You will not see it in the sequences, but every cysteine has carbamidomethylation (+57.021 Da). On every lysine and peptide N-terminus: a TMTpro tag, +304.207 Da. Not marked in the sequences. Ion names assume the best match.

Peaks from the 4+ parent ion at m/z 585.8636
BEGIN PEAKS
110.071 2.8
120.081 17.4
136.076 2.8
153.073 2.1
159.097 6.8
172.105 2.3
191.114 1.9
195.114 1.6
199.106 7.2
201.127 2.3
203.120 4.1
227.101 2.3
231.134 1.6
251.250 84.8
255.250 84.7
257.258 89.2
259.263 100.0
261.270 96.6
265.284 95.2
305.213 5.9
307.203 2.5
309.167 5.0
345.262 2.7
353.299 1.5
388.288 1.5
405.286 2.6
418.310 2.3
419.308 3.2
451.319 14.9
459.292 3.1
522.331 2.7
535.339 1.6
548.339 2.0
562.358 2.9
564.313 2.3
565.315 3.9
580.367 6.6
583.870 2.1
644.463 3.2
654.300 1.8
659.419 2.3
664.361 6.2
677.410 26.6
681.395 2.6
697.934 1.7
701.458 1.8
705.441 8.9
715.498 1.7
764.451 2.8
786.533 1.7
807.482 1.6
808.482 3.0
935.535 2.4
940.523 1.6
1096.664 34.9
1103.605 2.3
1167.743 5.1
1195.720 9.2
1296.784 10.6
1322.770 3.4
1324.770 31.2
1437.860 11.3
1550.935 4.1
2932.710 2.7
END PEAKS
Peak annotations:
ion	m/z
y1+	451.319
y2+	580.367
y3+	677.410
b3+	664.361
b4+	1096.664
b5+	1195.720
b6+	1324.770
b7+	1437.860
b8+	1550.935
y2-H2O+	562.358
a6+	1296.784
whole tag	305.213
Peptide matches:
- LMDKVELLLPEK - very strong
Mods: only the fixed ones
Formula: C89[13C]21H189N17[15N]6O28S
Share of listed intensity explained: 19%
Bond coverage: 9 of 11
Stretches of unproven order: L1-D3

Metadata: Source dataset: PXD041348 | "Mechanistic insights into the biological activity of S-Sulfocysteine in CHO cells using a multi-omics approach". The sample analysed here came from Cricetulus griseus. Sample details: run type: fraction series; strain: CHO-K1 GS; material: cells; extract: tryptic peptides, high pH reversed-phase fraction; fraction: fraction 4. Digestion protease: trypsin. The measurements were made on timsTOF Pro.